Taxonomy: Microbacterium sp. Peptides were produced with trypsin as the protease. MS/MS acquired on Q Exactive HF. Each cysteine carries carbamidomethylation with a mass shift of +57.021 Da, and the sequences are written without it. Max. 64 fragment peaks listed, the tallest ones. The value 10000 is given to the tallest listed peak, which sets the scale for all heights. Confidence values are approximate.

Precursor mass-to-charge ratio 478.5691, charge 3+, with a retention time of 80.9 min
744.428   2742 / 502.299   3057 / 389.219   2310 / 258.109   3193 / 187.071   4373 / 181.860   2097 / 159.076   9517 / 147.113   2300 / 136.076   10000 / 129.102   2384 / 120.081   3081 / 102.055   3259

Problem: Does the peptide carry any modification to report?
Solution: Negative.

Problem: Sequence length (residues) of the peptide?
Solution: Length: 13 residues.

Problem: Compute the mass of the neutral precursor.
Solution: Evaluating 3 × (m/z − 1.00728) gives 1432.685 Da.

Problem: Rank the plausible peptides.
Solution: DAAAEMTELLNQK 0.99

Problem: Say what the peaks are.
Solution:
| m/z | ion |
|---|---|
| 102.055 | imm(E) |
| 129.102 | y(1)-18 |
| 147.113 | y(1) |
| 159.076 | a(2) |
| 187.071 | b(2) |
| 258.109 | b(3) |
| 389.219 | y(3) |
| 502.299 | y(4) |
| 744.428 | y(6) |

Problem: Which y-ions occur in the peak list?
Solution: y1, y3, y4 and y6.